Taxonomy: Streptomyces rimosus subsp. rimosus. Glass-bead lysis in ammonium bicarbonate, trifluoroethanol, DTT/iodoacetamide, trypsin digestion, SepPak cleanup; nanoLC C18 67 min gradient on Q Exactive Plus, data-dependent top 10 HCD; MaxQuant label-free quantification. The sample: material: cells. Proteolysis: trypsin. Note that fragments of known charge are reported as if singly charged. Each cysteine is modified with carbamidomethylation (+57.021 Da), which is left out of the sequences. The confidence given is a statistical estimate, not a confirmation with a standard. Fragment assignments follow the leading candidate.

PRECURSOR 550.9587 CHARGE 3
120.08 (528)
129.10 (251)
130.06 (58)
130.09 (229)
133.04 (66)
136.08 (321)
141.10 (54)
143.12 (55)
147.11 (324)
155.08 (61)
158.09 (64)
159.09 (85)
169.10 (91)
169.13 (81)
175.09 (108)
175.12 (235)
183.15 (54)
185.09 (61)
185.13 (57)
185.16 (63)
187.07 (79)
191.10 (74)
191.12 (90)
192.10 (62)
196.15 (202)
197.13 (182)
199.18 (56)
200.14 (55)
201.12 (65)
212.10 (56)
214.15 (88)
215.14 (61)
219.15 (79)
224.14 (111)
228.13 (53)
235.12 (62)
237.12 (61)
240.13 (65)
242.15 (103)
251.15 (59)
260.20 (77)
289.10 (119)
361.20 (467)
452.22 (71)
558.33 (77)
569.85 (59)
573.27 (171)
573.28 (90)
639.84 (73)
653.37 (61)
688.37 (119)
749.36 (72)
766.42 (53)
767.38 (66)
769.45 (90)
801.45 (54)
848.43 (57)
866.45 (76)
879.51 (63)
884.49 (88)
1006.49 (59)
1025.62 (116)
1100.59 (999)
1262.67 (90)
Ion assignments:
  155.08 b2-H2O
  158.09 y1-NH3
  159.09 immonium W
  175.12 y1
  361.20 y2
  573.28 y4
  749.36 b8-H2O
  848.43 b9-H2O
  866.45 b9
Top hit: TAADHGLTVLVPDWR
ID confidence: probable, 90%
Other contenders: none found
Chemical formula: C74H115N21O22
Precursor error: +1.0 ppm
Share of listed intensity explained: 16%
Organism: Streptomyces rimosus
Neutral mass: 1649.854 Da